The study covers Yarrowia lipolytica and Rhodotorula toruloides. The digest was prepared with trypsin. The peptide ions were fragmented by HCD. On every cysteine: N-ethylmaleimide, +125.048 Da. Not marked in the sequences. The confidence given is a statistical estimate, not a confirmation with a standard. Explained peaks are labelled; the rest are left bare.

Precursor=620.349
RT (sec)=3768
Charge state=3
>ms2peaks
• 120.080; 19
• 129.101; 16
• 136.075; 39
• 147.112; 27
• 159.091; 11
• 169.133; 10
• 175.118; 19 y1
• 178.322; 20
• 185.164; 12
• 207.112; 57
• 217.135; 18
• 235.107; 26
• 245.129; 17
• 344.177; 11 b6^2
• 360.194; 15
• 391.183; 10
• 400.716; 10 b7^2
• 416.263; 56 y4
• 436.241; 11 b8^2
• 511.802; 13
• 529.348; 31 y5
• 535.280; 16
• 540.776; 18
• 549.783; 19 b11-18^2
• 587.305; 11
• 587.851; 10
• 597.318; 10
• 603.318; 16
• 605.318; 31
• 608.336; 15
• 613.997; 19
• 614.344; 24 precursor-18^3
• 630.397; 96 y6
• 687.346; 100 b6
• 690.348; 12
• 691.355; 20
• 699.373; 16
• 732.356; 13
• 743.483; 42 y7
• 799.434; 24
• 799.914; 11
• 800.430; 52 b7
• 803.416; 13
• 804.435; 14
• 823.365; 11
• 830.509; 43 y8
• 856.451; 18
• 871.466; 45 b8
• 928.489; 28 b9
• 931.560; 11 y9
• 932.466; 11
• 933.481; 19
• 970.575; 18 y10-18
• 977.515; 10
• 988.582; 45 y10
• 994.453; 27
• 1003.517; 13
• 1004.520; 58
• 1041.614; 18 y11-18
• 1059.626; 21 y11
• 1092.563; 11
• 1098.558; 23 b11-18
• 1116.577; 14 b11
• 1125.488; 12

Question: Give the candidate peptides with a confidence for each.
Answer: RLTSNDLAGTSITLGAIR [very high]